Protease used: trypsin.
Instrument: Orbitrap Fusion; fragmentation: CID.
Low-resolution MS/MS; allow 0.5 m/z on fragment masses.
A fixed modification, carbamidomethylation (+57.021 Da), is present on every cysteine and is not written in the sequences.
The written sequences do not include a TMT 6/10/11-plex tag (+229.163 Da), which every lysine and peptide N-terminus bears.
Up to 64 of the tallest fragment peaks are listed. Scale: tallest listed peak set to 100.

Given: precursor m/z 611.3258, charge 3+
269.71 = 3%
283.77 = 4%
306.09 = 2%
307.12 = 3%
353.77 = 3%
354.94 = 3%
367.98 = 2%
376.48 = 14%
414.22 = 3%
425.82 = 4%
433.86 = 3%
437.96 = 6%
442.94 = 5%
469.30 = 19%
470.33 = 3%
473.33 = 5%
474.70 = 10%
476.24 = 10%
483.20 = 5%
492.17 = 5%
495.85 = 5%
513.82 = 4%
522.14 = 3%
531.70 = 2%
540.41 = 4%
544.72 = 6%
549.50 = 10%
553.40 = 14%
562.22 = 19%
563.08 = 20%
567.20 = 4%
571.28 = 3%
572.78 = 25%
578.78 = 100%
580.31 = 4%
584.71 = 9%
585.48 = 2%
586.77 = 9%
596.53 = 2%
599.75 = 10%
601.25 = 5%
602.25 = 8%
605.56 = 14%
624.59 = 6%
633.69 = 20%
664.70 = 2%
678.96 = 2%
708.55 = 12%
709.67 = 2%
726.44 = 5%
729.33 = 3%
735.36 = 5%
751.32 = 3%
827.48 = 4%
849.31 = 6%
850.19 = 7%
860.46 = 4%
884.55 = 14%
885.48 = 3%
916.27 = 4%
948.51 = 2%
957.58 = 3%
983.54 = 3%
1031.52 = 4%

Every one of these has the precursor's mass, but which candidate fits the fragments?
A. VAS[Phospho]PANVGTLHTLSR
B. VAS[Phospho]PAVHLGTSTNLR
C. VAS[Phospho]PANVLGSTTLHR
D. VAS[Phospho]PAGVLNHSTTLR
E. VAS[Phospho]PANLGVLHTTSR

A - VAS[Phospho]PANVGTLHTLSR. Matched b and y ions by option: 19 for A, 7 for B, 12 for C, 6 for D and 10 for E.

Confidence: 99%
Matched peaks: 578.78 prec-H3PO4^3; 633.69 y12^2; 469.30 b3-H3PO4; 605.56 prec-H2O^3; 884.55 y8; 376.48 b6-H3PO4^2; 474.70 b7^2; 549.50 y10^2; 476.24 y4; 584.71 y11^2; 849.31 b6; 442.94 y8^2; 735.36 b5; 726.44 y6; 567.20 b3; 827.48 y7; 470.33 b3-H3PO4 iso1; 414.22 y7^2; 729.33 b12^2; 751.32 b6-H3PO4; 885.48 y8 iso1; 983.54 y9; 948.51 b7; 678.96 b11^2